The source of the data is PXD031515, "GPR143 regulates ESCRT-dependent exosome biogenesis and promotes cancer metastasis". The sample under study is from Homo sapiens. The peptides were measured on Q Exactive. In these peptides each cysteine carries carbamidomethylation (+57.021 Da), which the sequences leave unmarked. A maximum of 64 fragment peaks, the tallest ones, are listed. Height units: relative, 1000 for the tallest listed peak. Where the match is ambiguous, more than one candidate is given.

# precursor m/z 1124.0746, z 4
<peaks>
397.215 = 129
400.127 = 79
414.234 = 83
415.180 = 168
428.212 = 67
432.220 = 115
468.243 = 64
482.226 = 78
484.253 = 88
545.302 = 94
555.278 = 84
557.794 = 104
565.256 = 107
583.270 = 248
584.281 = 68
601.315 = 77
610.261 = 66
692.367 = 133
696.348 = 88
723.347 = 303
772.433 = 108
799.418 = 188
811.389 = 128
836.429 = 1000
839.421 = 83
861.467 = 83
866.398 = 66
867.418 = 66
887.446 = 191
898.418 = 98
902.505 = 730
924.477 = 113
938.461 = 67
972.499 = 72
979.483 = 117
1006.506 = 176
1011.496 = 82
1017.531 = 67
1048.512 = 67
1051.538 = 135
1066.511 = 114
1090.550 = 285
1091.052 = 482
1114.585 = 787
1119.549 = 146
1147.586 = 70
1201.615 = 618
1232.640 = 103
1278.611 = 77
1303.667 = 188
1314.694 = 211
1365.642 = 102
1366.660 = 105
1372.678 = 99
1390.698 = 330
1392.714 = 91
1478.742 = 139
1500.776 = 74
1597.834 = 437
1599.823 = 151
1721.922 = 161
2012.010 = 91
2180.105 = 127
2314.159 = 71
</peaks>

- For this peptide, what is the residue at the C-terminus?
  Arginine, R.

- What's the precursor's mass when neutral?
  With 1.00728 as the proton mass, (m/z − 1.00728) × 4 = 4492.269 Da.

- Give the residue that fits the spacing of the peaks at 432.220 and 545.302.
  A gap of 113.082 fits leucine or isoleucine (L/I), residue mass 113.084.

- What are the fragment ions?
  432.220 is y3 +EQR, 545.302 is y4 +L, 692.367 is y5 +F, 902.505 is y7 +PL, 1017.531 is y8 +D, 1114.585 is y9 +P, 557.794 is y9 2+, 1201.615 is y10 +S, 601.315 is y10 2+, 1314.694 is y11 +L, 1500.776 is y12 +W, 1597.834 is y13 +P, 799.418 is y13 2+, 2012.010 is y17, 1006.506 is y17 2+, 2180.105 is y19 +PA, 1090.550 is y19 2+, 400.127 is b3 +HM(ox)D, 610.261 is b5 +PL, 723.347 is b6 +L, 836.429 is b7 +L, 1119.549 is b10 +PGE, 1232.640 is b11 +L, 1303.667 is b12 +A, 1390.698 is b13 +S, 887.446 is b17 2+, 972.499 is b19 2+ +LG, 2314.159 is b23, 772.433 is b7-CH4SO, 1372.678 is b13-H2O, 397.215 is PWL internal, 415.180 is PSET internal, 468.243 is PGELA internal, 482.226 is PAPSE internal, 484.253 is PWLS internal, 555.278 is PGELAS internal, 583.270 is PAPSET internal, 584.281 is PAPSET internal 13C, 1091.052 is y19 2+ 13C

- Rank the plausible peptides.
  HM(ox)DPLLLPGELASPSQALGAGEIPAPSETPWLSPDPLFLEQR - very strong, 99%